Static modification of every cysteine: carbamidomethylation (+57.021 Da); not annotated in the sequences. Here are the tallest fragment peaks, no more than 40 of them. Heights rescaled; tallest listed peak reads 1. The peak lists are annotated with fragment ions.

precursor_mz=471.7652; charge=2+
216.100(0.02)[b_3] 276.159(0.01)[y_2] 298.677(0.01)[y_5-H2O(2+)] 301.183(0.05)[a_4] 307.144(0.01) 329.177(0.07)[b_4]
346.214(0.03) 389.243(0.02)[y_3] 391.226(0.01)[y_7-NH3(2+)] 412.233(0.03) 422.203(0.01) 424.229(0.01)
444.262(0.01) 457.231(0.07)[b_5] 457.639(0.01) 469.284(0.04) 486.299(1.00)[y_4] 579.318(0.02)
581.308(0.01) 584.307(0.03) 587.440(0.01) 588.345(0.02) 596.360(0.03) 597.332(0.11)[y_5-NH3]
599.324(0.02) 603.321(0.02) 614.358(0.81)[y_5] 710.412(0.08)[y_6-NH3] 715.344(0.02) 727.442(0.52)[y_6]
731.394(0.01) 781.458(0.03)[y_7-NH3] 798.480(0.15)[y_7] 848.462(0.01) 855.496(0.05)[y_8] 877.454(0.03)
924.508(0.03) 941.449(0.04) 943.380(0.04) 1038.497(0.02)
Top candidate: SGALQPLTR
Conf.: confident, 99%
Mods: none | Formula: C40H71N13O13 | Precursor error: -14.4 ppm | Bond coverage: 7 of 8 | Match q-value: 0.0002 | Protein's organism: Periconia digitata | Residues the ladder does not order: T8-R9

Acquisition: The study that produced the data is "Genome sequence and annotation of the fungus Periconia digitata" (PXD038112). Sample origin: Periconia digitata. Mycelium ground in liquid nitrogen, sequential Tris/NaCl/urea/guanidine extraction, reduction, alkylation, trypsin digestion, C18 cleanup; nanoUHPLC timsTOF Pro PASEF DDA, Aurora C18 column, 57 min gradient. Digested with trypsin. What were the spectra measured on? timsTOF Pro.